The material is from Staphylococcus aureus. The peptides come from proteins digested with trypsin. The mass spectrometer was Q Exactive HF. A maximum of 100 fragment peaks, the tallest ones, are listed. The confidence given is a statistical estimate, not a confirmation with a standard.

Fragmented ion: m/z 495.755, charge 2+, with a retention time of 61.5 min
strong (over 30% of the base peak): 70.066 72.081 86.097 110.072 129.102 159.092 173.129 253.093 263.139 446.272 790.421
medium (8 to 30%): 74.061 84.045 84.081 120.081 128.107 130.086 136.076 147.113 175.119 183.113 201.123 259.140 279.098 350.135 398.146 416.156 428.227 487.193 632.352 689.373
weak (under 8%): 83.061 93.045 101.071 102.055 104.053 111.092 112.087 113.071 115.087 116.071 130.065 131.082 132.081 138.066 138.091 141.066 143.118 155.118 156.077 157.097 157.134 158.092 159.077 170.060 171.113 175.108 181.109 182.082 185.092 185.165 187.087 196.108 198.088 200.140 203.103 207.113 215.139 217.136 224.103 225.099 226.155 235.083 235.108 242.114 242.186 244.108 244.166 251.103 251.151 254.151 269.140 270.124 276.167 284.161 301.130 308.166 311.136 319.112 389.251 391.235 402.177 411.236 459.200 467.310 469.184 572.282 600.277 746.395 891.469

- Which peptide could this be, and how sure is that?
  HDYALKPF
Certainty: probable

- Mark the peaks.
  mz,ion
110.07,imm(H)
70.07,imm(P)
263.14,y2
86.10,imm(L/I)
253.09,b2
84.08,imm(K-NH3)
487.19,b4
120.08,imm(F)
398.15,b3-H2O
136.08,imm(Y)
350.14,internal DYA
416.16,b3
600.28,b5
235.08,b2-H2O
572.28,a5
459.20,a4
391.24,y3
225.10,a2
469.18,b4-H2O

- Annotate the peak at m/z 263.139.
  The m/z 263.139 peak is y2, meaning the last 2 residues (PF), charge 1+.